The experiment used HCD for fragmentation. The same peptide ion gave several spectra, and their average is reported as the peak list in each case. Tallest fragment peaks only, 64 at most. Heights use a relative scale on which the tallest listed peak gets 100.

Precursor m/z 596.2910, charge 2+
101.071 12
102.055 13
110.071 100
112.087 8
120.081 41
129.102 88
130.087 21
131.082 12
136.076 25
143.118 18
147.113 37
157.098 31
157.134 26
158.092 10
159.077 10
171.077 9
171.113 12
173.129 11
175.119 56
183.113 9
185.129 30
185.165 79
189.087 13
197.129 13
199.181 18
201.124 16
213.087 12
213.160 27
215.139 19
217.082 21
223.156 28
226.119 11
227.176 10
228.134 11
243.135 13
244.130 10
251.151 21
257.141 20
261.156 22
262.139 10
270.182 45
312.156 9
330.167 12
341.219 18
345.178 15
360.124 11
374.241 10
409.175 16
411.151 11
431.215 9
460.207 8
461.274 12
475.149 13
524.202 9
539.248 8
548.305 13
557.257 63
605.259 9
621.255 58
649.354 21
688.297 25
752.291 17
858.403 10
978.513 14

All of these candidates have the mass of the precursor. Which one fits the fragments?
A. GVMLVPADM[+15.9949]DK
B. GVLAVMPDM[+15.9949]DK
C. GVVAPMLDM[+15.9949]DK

Which one? B, GVLAVMPDM[+15.9949]DK. b and y ions matched to peaks: 5 for A, 9 for B and 5 for C.

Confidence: secure
Marked peaks:
ion	m/z
a2	129.102
y1-NH3	130.087
y1	147.113
b2	157.098
y2-H2O	244.130
y2	262.139
b3	270.182
b4	341.219
y3-CH4SO	345.178
int(PDM[+15.9949])	360.124
y3	409.175
y4-CH4SO	460.207
int(PDM[+15.9949]D)	475.149
y4	524.202
y5-CH4SO	557.257
y5	621.255
y6-CH4SO	688.297
y6	752.291
y8-CH4SO	858.403